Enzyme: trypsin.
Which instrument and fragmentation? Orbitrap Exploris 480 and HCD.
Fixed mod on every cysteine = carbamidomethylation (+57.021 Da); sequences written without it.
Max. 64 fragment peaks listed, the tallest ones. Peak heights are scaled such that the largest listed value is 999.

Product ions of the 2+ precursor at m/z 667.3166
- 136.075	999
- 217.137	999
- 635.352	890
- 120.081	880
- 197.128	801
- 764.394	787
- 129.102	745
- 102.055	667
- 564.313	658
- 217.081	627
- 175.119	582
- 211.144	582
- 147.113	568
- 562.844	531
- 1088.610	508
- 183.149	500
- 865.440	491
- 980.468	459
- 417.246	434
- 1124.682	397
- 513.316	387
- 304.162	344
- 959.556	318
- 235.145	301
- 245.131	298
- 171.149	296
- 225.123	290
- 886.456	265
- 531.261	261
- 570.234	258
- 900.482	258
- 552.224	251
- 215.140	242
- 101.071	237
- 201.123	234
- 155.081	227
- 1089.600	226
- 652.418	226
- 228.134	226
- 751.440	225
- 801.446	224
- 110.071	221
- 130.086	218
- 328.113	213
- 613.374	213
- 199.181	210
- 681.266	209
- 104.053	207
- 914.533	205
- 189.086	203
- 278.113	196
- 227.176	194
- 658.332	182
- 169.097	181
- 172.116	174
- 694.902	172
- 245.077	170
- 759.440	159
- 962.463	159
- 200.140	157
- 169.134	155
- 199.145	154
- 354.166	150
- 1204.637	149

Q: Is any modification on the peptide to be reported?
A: Yes, the peptide is modified: cyclisation to pyroglutamate on the N-terminus.

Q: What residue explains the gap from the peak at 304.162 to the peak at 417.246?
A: The distance between the peaks is 113.084, which fits the residue mass of leucine or isoleucine (L/I), 113.084.

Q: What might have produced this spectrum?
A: (pyro)-QIEDTEAFIER
Posterior probability: 99%
Competing matches: -

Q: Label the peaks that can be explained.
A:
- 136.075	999 unknown
- 217.137	999 unknown
- 635.352	890 y(5)
- 120.081	880 imm(F)
- 197.128	801 a(2)
- 764.394	787 y(6)
- 129.102	745 unknown
- 102.055	667 imm(E)
- 564.313	658 y(4)
- 217.081	627 unknown
- 175.119	582 y(1)
- 211.144	582 unknown
- 147.113	568 unknown
- 562.844	531 unknown
- 1088.610	508 unknown
- 183.149	500 unknown
- 865.440	491 y(7)
- 980.468	459 y(8)
- 417.246	434 y(3)
- 1124.682	397 unknown
- 513.316	387 unknown
- 304.162	344 y(2)
- 959.556	318 unknown
- 235.145	301 unknown
- 245.131	298 unknown
- 171.149	296 unknown
- 225.123	290 b(2)
- 886.456	265 unknown
- 531.261	261 unknown
- 570.234	258 unknown
- 900.482	258 unknown
- 552.224	251 unknown
- 215.140	242 unknown
- 101.071	237 imm(Q)
- 201.123	234 unknown
- 155.081	227 unknown
- 1089.600	226 unknown
- 652.418	226 unknown
- 228.134	226 unknown
- 751.440	225 unknown
- 801.446	224 unknown
- 110.071	221 unknown
- 130.086	218 unknown
- 328.113	213 unknown
- 613.374	213 unknown
- 199.181	210 unknown
- 681.266	209 b(6)-H2O
- 104.053	207 unknown
- 914.533	205 unknown
- 189.086	203 unknown
- 278.113	196 unknown
- 227.176	194 unknown
- 658.332	182 unknown
- 169.097	181 unknown
- 172.116	174 unknown
- 694.902	172 unknown
- 245.077	170 unknown
- 759.440	159 unknown
- 962.463	159 y(8)-H2O
- 200.140	157 unknown
- 169.134	155 unknown
- 199.145	154 unknown
- 354.166	150 b(3)
- 1204.637	149 unknown

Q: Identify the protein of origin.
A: Probable ATP-binding protein YbiT (yheS_3, A0A6N2VBF4, Bacteroides intestinalis), residues 269 to 279 (shared; other genes: 7).

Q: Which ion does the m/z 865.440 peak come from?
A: The signal at m/z 865.440 is annotated y(7): the last 7 residues (TEAFIER), charge 1+.